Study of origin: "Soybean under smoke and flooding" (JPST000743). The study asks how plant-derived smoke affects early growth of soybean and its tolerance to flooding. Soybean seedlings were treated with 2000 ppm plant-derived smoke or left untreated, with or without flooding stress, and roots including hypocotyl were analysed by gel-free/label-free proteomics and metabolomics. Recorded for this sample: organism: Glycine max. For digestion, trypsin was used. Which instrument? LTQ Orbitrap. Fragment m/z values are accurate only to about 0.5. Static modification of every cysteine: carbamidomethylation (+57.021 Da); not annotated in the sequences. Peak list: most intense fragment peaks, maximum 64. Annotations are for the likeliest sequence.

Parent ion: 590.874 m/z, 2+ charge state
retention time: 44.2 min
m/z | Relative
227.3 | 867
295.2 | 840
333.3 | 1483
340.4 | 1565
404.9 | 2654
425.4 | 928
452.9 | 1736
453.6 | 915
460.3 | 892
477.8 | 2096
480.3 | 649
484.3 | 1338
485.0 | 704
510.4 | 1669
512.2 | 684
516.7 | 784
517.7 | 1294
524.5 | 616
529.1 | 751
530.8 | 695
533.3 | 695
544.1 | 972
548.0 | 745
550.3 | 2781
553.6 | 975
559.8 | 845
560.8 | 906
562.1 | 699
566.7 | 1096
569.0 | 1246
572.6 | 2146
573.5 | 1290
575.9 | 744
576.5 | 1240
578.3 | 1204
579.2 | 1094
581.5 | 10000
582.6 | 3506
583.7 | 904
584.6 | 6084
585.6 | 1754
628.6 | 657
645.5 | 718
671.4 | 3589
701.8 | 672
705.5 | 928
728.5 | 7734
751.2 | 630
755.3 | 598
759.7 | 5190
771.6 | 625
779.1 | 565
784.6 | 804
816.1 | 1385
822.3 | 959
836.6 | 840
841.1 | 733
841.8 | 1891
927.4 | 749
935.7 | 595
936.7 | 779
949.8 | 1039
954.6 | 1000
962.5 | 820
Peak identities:
581.5,precursor-H2O++
728.5,y8+
671.4,y7+
477.8,y10++
510.4,b5+
340.4,b3+
949.8,b10+
954.6,y10+
425.4,a4+
227.3,b2+
836.6,b9+
936.7,y10-H2O+
Possible identities:
  ILILGPTGAIGR, probability 98%
Chemical formula: C54H97N15O14
Neutral mass: 1179.733 Da